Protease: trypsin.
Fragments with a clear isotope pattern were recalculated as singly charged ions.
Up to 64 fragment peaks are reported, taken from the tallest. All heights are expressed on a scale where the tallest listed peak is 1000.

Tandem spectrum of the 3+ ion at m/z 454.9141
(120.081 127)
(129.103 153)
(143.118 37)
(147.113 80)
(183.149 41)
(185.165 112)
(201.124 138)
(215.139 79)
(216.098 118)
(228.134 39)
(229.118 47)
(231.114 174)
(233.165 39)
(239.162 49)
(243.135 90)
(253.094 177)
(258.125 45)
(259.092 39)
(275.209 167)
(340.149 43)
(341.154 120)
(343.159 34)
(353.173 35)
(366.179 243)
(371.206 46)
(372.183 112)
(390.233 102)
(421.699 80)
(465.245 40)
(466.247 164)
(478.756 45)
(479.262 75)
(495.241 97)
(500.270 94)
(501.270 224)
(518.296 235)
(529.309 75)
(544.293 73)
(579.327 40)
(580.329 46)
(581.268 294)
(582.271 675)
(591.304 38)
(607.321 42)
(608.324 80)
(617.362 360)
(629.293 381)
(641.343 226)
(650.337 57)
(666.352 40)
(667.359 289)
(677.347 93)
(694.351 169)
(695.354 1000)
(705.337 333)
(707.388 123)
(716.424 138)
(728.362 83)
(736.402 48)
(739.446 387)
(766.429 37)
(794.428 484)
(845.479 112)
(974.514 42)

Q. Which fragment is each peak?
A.
mz,ion
147.113,y1
275.209,y2
390.233,y3
518.296,y4
617.362,y5
716.424,y6
845.479,y7
974.514,y8
544.293,y9²⁺
129.103,y1-H2O
501.270,y4-NH3
478.756,y8-H2O²⁺
258.125,b2-H2O
371.206,b3-H2O
629.293,b5-H2O
728.362,b6-H2O
343.159,int. VQD
120.081,imm. F

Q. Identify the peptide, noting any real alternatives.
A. QFLEEVVQDKK
Confidence in the match: 99%
Lower-ranked matches: none found

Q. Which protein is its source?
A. Large ribosomal subunit protein uL3m (LOC113493294, A0A7E5VFE7, Trichoplusia ni), residues 55 to 65.

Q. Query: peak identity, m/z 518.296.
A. m/z 518.296 represents y4, namely the last 4 residues (QDKK), charge 1+.

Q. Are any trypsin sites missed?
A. 1, C-terminal to K10.

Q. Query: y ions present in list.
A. y1, y2, y3, y4, y5, y6, y7, y8 and y9.